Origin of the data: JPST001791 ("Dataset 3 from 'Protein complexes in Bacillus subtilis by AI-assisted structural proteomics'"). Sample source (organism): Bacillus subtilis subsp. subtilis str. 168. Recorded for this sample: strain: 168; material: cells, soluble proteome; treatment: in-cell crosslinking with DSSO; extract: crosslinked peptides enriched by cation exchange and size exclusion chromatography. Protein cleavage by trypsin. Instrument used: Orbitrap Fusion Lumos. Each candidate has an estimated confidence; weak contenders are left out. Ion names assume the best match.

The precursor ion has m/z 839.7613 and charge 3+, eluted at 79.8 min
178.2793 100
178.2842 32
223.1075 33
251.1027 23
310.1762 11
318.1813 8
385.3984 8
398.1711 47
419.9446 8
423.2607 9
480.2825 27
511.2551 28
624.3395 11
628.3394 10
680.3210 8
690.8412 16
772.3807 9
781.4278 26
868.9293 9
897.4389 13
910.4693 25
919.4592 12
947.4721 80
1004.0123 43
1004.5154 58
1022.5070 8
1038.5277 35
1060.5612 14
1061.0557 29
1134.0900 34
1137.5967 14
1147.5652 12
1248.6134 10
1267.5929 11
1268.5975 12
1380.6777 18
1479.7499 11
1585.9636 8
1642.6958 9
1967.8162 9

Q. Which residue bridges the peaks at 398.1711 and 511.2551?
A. With a residue mass of 113.0841, leucine or isoleucine (L/I) matches the gap of 113.0840.

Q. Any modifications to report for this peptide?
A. No, none to report.

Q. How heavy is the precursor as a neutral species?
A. Evaluating 3 × (m/z − 1.00728) gives 2516.262 Da.

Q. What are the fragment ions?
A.
223.1075,a2
251.1027,b2
310.1762,y2
398.1711,b3
423.2607,y3
480.2825,y4
511.2551,b4
624.3395,b5
690.8412,b12++
781.4278,y7
868.9293,b15++
897.4389,b16++
910.4693,y8
947.4721,y17++
1004.0123,y18++
1004.5154,y18++ iso1
1038.5277,y9
1060.5612,y19++
1061.0557,y19++ iso1
1134.0900,y20++
1137.5967,y10
1267.5929,b11
1268.5975,b11 iso1
1380.6777,b12
1479.7499,b13

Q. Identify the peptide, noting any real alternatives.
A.
#1 SYFLIGADREDIVQEGMIGLYK: 99%

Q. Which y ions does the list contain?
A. y2, y3, y4, y7, y8, y9, y10, y17, y18, y19 and y20.

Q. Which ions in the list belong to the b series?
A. b2, b3, b4, b5, b11, b12, b13, b15 and b16.